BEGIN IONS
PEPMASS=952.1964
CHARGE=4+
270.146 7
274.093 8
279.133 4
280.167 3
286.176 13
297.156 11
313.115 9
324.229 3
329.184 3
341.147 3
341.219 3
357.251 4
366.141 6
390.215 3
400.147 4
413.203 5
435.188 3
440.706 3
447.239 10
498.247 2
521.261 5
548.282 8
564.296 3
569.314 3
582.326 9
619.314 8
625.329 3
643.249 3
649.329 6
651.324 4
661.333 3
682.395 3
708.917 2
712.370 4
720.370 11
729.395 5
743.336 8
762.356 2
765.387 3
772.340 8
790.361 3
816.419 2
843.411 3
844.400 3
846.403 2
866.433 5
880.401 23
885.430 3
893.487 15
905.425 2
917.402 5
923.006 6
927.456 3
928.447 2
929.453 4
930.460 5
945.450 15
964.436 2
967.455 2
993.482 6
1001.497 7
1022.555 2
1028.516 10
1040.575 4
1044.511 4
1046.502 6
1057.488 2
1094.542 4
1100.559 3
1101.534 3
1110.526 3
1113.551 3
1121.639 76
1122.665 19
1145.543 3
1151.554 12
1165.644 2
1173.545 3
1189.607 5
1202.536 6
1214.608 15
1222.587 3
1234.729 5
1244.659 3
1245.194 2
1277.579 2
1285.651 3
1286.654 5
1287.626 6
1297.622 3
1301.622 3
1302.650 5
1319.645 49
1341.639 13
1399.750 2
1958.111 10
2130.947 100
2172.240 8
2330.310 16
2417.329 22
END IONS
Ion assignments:
ion	m/z
internal ATP	270.146
b3	286.176
internal PAQ	297.156
y3	390.215
internal PTVD	413.203
y8^2+	440.706
y4	447.239
y5	548.282
b6	582.326
y6	649.329
y13-18^2+	651.324
b7-17	712.370
y7	720.370
b7	729.395
b8	816.419
y8	880.401
y17^2+	917.402
b9-18	927.456
b9-17	928.447
y9	993.482
b10-18	1028.516
b10	1046.502
y10	1094.542
y11	1151.554
y22^2+	1202.536
b12-18	1214.608
y12	1222.587
b13-18	1285.651
y13-18	1301.622
y13	1319.645
y20	2130.947
Proposed sequence: LATPAQFSETVSAVC[Carbamidomethyl]LPTVDDDFPAGTLC[Carbamidomethyl]ATTGWGK with a sodium ion in place of a proton (+21.982 Da); the site is not settled (0.90)
Measured neutral mass: 3804.756 Da

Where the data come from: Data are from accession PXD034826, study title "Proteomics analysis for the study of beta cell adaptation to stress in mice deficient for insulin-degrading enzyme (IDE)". The sample derives from Mus musculus. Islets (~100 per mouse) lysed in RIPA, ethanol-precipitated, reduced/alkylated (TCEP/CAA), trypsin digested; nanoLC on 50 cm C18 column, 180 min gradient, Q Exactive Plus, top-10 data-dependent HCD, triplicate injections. Recorded for this sample: strain: NOD; material: pancreatic islets. Digest: trypsin. Where isotope peaks gave a fragment's charge, it was converted to its singly charged m/z.